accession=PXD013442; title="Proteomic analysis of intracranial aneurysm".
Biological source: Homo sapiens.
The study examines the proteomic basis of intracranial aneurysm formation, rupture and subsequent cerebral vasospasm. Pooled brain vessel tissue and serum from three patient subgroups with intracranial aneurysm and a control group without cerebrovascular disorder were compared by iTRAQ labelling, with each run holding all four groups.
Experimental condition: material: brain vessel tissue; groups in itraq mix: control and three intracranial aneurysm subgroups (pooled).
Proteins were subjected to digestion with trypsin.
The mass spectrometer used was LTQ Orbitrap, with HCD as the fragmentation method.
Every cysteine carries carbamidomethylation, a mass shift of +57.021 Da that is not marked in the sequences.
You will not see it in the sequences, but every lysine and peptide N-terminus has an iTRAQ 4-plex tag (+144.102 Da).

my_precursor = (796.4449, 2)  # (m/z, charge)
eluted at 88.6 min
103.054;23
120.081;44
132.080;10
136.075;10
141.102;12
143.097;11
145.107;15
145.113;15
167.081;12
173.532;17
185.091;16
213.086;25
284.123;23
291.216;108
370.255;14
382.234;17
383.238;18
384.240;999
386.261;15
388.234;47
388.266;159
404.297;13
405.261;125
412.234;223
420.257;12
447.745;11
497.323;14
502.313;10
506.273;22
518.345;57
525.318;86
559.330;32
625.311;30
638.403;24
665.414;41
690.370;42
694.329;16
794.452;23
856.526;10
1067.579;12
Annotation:
a3 384.240
b3 412.234
y2 405.261
y1 291.216
b4 525.318
y3 518.345
y2-NH3 388.234
immonium F 120.081
y4 665.414
b5 638.403
y5 794.452
a4 497.323
y7 1067.579
Likeliest peptide: D(-18.01)GIILCEFINK (confidence 85%)
Chemical formula: C67[13C]6H118N16[15N]2O19S | Mass error: +4.3 ppm | Backbone bonds with an ion: 8 of 10 | Organism: Homo sapiens | Order not fixed by the main ion series: D1-I3